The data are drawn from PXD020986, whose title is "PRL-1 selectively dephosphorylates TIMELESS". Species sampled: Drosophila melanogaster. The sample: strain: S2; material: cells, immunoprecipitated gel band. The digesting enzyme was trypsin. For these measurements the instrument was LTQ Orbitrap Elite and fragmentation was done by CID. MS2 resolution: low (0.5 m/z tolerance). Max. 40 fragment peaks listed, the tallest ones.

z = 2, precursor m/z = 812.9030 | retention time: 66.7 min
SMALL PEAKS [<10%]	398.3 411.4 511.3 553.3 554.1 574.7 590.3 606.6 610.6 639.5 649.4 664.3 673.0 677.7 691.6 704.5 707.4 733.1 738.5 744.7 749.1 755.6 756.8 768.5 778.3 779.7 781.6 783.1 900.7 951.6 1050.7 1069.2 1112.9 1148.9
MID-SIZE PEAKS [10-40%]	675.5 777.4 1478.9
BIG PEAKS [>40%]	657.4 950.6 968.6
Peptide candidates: {"YTPDPTPPVPNWLQ": "probable"}
Theoretical neutral mass: 1623.7933 Da | Precursor mass error: -1.1 ppm | Matched intensity: 62% | Bonds covered: 5 of 13 | Observed mass: 1623.791 Da | Termini: one end was not made by the enzyme
Annotation:
ion	m/z
y5-H2O	639.5
y5	657.4
b6	675.5
y6-H2O	738.5
y6	756.8
y8	950.6
y8 M+1	951.6
b9	968.6
y10	1148.9
b13	1478.9